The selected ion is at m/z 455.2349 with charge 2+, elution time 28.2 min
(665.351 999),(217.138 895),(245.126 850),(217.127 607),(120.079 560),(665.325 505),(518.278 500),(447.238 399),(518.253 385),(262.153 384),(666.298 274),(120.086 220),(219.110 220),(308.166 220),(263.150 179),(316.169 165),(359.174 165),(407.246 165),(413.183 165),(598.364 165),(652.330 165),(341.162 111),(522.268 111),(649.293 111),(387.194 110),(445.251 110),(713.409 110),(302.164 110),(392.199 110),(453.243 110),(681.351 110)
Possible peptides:
- FPFAANSR (0.95)
Matched intensity: 49%; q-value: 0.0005; Source protein: Dihydrolipoyl dehydrogenase, mitochondrial (Dld, O08749); Location: 421-428; Taxon: Mus musculus; Measured neutral mass: 908.455 Da; Residues the ladder does not order: F1-P2, A5-N6, S7-R8
What each peak is: a2 at 217.138, b2 at 245.126, imm(F) at 120.079, y6 at 665.325, y5 at 518.278, y4 at 447.238, y2 at 262.153, internal PFA at 316.169, y3-NH3 at 359.174, b3 at 392.199

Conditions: Source species: Mus musculus. Sample conditions: run type: fraction series; material: cardiac mitochondria; extract: SDS-PAGE in-gel tryptic digest. The enzyme used for digestion was trypsin. Spectrometer: TripleTOF 5600.